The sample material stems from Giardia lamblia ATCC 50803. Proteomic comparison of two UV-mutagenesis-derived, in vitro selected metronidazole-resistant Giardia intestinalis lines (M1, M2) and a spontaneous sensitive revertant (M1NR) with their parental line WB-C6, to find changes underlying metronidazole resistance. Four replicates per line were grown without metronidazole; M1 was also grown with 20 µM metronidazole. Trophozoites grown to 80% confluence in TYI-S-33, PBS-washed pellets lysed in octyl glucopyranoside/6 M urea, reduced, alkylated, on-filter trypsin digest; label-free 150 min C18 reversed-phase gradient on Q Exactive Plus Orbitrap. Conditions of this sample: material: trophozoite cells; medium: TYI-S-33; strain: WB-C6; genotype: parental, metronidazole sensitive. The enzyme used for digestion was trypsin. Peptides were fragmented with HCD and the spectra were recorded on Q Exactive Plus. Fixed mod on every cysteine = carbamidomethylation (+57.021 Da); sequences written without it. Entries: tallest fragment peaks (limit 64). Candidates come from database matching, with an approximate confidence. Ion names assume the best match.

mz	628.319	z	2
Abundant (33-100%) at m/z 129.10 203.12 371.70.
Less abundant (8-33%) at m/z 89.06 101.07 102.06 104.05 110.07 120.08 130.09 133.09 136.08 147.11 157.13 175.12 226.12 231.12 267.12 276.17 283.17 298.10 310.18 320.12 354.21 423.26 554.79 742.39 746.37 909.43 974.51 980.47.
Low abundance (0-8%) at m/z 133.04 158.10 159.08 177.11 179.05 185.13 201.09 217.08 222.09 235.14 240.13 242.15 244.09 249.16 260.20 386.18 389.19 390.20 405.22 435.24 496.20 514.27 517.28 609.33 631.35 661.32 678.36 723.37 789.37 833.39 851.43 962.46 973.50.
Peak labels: 147.11 (y1) | 260.20 (y2) | 423.26 (y3) | 609.33 (y5) | 723.37 (y6) | 851.43 (y7) | 980.47 (y8) | 554.79 (y9^2) | 276.17 (b2) | 405.22 (b3) | 833.39 (b7) | 129.10 (y1-H2O) | 130.09 (y1-NH3) | 962.46 (y8-H2O) | 101.07 (Imm-Q) | 102.06 (Imm-E) | 120.08 (Imm-F) | 136.08 (Imm-Y)
ID: FKEQNADYLK - firm
Mods: none
Molecular formula: C57H86N14O18
Protein match: Uncharacterized protein (GL50803_0021628, A8BHN6)
Location: 89-98